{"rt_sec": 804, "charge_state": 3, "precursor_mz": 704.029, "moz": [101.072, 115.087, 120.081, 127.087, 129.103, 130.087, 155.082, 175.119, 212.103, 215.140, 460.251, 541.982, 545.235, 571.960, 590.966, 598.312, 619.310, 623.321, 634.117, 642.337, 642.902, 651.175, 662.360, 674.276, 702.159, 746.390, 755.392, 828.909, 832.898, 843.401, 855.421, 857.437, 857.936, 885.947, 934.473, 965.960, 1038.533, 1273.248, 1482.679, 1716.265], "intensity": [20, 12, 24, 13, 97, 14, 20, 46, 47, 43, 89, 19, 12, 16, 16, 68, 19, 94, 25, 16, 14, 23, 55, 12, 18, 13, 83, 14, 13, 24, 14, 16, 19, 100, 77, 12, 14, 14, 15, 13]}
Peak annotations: 175.119 = y1+ +R | 460.251 = y4+ +TSP | 843.401 = y9+ | 598.312 = y12++ +PVR | 662.360 = y13++ +K | 755.392 = y15++ +GE | 857.437 = y17++ +GF | 885.947 = y18++ +G | 590.966 = y18+++ | 934.473 = y19++ +P | 623.321 = y19+++ | 746.390 = y15-H2O++ | 215.140 = a2+ | 127.087 = internal PG-CO | 155.082 = internal PG | 212.103 = internal PGG | 545.235 = internal PGGFGE | 120.081 = immonium F | 857.936 = y17++ iso1
Top hit: LEPGGFGEKPVRPGGGDTSPR - 0.90
Elemental formula: C91H144N28O30; Calculated mass: 2109.0603 Da; Share of listed intensity explained: 67%; Bond coverage: 9 of 20; Source protein: Protein PRRC2B (PRRC2B, Q5JSZ5); Position in protein: 1435-1455; Order taken from the database: L1-E2, G5-F6, G7-E8, P10-R12, P13-D17, T18-P20

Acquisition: Biological source: Homo sapiens. The sample: strain: primary human umbilical vein endothelial cells (HUVEC); material: cells; extract: nuclear protein fraction; treatment: untreated control; method: Q Exactive, data-dependent label-free. Protein digestion was performed with trypsin. Fragmented by HCD.